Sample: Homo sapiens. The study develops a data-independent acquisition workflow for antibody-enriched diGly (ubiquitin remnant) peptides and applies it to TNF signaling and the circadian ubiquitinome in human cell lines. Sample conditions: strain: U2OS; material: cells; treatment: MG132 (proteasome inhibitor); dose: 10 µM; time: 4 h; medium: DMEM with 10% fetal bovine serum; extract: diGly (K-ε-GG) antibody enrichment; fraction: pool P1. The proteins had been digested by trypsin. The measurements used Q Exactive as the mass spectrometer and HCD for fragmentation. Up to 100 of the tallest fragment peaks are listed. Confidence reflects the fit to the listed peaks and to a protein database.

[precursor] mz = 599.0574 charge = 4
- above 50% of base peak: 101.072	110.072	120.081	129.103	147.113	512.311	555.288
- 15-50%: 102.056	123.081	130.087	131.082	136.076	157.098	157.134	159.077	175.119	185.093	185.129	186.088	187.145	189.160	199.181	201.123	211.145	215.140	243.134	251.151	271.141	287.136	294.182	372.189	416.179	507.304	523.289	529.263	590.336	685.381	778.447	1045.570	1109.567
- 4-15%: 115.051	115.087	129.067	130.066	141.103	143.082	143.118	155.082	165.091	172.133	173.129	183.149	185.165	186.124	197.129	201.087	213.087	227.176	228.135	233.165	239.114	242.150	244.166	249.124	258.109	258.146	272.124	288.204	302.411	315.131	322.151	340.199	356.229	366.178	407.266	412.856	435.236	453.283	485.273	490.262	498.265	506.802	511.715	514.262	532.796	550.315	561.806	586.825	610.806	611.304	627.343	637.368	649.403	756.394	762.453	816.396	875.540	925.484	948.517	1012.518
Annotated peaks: y1 at 147.113 | y2 at 294.182 | y3 at 407.266 | y4 at 649.403 | y5 at 778.447 | y6 at 925.484 | y7 at 1012.518 | y8 at 1109.567 | y8²⁺ at 555.288 | b2 at 159.077 | b3 at 287.136 | b4 at 416.179 | b5 at 529.263 | y1-H2O at 129.103 | y1-NH3 at 130.087 | y7-CH4SO at 948.517 | y8-CH4SO at 1045.570 | y8-CH4SO²⁺ at 523.289 | y9-H2O²⁺ at 610.806 | a2 at 131.082 | int(EAA) at 272.124 | int(GQE) at 315.131 | int(ELK(gg)) at 485.273 | int(K(gg)EAA) at 514.262 | int(PSM(ox)EK(gg)I) at 816.396 | immonium Q at 101.072 | immonium E at 102.056 | immonium F at 120.081 | y9-H2O²⁺ iso1 at 611.304
ID: TGQELK(gg)EAALEPSM(ox)EK(gg)IFK
Conf.: fairly high, 90%
Modifications: a diglycine remnant of ubiquitin on K6, oxidation on M14 and a diglycine remnant of ubiquitin on K16 | Formula: C103H169N27O36S | Intensity explained: 44% | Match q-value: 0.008 | From protein: Growth hormone-inducible transmembrane protein (GHITM, Q9H3K2) | Observed mass: 2392.200 Da